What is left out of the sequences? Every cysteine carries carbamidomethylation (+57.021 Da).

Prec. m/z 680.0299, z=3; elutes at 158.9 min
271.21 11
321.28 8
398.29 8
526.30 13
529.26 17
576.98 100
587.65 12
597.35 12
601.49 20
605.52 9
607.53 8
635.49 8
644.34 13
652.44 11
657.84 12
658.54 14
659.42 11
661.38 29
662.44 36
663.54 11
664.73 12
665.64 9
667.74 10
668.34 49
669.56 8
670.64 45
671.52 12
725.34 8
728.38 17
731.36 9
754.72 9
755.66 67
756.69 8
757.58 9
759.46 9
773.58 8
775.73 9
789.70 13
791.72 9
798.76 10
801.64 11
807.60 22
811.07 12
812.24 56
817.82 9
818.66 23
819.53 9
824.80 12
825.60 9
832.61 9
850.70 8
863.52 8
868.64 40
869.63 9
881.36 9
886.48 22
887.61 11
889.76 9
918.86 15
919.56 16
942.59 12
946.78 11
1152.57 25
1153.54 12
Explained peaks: [(526.30, "y4"), (597.35, "y5 +A"), (728.38, "y6 +M"), (942.59, "y8 +DV"), (1152.57, "y10 +PI"), (576.98, "y10²⁺"), (755.66, "y13²⁺ +FPL"), (812.24, "y14²⁺ +I"), (868.64, "y15²⁺ +I"), (529.26, "b5"), (886.48, "b8 +FPL"), (807.60, "b15²⁺"), (946.78, "b17²⁺ +FM"), (398.29, "b4-H2O"), (887.61, "b8 isotope"), (1153.54, "y10 isotope")]
Candidates: {"NSTIIFPLPIDVMATFMK": "99%"}
Modifications: none | Chemical formula: C95H152N20O25S2 | Mass error: -0.0 ppm | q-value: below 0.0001

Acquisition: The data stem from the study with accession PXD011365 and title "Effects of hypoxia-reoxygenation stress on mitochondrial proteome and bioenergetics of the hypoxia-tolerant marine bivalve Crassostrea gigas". Taxonomy: Magallana gigas. Proteins were cut into peptides with trypsin. Fragmentation method: CID. Expect fragment mass errors of up to 0.5 m/z.